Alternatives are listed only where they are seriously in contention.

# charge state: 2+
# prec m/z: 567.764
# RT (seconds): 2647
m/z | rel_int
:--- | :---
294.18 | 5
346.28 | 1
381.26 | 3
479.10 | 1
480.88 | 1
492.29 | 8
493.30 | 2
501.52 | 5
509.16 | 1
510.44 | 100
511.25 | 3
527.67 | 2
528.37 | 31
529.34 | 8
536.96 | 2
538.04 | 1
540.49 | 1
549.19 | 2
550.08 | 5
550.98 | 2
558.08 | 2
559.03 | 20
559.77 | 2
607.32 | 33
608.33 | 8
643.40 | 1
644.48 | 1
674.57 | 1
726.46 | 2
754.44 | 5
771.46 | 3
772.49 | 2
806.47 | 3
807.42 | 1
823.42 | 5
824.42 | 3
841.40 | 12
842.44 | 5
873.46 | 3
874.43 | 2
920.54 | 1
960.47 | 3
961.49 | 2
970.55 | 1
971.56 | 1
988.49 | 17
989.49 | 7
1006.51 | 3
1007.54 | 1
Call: DGRYDFSFK (99%)
Modifications: none
Formula: C52H71N13O16
Protein: Ig-like domain (Group 3) (SAMN02745229_03264, A0A1M6C3D4)
Protein positions: 898-906
Precursor neutral mass: 1133.513 Da
Order not shown by the fragments: G2-R3
Peak labels:
  294.18 y2
  381.26 y3
  492.29 b4
  493.30 b4 M+1
  510.44 y8(2+)
  528.37 y4
  529.34 y4 M+1
  559.03 prec-18(2+)
  607.32 b5
  608.33 b5 M+1
  754.44 b6
  806.47 y6
  807.42 y6 M+1
  823.42 b7-18
  841.40 b7
  842.44 b7 M+1
  960.47 a8
  988.49 b8
  989.49 b8 M+1

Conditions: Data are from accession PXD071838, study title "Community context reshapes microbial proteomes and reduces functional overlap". Cleavage enzyme: trypsin. The experiment used CID for fragmentation. Fragment tolerance: 0.5 m/z.